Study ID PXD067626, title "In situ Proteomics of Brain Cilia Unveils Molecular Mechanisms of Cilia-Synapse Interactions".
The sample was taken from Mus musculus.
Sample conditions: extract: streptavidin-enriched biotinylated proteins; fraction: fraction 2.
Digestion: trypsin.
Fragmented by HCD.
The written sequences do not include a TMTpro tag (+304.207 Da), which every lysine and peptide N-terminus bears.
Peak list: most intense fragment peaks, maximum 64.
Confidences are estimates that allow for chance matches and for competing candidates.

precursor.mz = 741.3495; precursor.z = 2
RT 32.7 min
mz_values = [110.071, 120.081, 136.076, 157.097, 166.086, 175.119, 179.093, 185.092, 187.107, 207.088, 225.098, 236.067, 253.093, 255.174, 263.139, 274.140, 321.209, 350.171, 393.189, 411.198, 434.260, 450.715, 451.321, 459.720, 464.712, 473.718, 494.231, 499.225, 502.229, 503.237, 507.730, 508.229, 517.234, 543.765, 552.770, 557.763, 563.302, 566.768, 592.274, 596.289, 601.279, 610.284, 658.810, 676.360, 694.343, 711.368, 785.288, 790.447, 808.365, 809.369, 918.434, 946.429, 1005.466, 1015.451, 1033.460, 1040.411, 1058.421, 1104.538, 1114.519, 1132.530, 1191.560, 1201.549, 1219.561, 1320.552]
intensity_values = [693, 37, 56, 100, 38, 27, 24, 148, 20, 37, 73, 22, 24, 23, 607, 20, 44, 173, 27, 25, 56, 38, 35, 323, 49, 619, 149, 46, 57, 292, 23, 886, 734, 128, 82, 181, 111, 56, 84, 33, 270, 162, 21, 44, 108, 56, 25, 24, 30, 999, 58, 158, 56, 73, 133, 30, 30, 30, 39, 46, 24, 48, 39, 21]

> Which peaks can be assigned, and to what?
166.086 y1 | 263.139 y2 | 350.171 y3 | 434.260 b1 | 563.302 b2 | 694.343 b3 | 809.369 b4 | 946.429 b5 | 473.718 b5^2+ | 1033.460 b6 | 517.234 b6^2+ | 1132.530 b7 | 566.768 b7^2+ | 1219.561 b8 | 610.284 b8^2+ | 658.810 b9^2+ | 464.712 b5-18^2+ | 1015.451 b6-18 | 508.229 b6-18^2+ | 1114.519 b7-18 | 557.763 b7-18^2+ | 1201.549 b8-18 | 601.279 b8-18^2+ | 918.434 a5 | 1005.466 a6 | 1104.538 a7 | 1191.560 a8 | 157.097 int(SP-28) | 185.092 int(SP) | 187.107 int(SV) | 207.088 int(HS-18) | 225.098 int(HS) | 253.093 int(DH) | 274.140 int(SVS) | 411.198 int(HSVS) | 110.071 imm. H | 120.081 imm. F

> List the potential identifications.
EEMDHSVSPF
Estimated probability: 99%

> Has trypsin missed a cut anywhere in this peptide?
It has none.